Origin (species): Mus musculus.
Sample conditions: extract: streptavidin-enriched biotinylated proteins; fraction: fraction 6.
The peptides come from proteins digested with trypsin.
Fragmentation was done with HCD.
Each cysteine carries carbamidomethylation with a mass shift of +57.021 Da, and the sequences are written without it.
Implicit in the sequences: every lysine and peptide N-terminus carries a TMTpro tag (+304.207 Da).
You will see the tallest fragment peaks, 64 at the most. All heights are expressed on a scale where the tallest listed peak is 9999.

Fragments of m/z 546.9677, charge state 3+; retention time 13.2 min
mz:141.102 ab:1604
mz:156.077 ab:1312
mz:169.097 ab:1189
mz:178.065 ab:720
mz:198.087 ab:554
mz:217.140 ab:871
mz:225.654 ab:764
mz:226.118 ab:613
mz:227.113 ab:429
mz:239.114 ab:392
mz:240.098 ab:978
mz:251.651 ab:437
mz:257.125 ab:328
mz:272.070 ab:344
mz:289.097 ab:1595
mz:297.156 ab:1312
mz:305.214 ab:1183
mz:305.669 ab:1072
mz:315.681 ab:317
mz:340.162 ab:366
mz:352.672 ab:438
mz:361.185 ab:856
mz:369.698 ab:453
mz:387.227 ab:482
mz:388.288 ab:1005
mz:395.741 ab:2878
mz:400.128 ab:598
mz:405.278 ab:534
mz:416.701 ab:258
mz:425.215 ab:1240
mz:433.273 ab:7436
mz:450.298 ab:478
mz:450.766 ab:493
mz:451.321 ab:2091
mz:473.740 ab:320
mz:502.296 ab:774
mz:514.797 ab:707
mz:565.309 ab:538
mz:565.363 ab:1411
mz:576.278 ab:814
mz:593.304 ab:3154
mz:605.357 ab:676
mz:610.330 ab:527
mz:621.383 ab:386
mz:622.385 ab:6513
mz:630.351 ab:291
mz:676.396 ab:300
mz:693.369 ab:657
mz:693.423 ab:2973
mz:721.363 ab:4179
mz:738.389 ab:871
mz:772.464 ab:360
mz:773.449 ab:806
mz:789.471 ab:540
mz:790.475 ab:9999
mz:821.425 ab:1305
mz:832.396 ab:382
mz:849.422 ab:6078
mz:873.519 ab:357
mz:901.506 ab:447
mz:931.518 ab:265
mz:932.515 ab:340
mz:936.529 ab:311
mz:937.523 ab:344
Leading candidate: QCQQPAGNK (confidence 99%)
Mods: only the fixed ones | Share of listed intensity explained: 77% | Source protein: Adenylyl cyclase-associated protein 1 (Cap1, P40124) | Organism: Mus musculus | Peptide ends: one end was not made by the enzyme | Residues the ladder does not order: none
Labelled peaks:
internal-PA-CO	141.102
internal-PA	169.097
internal-QP	226.118
internal-QQ	257.125
internal-CQ	289.097
internal-QPA	297.156
intact tag	305.214
internal-PAGN	340.162
y5-NH3 2+	387.227
y5 2+	395.741
a1	405.278
internal-QQPA	425.215
b1	433.273
y1	451.321
a2	565.309
y2	565.363
b2-NH3	576.278
b2	593.304
y3-NH3	605.357
y3	622.385
y4-NH3	676.396
a3	693.369
y4	693.423
b3	721.363
y5-NH3	773.449
y5	790.475
a4	821.425
b4-NH3	832.396
b4	849.422
y6-NH3	901.506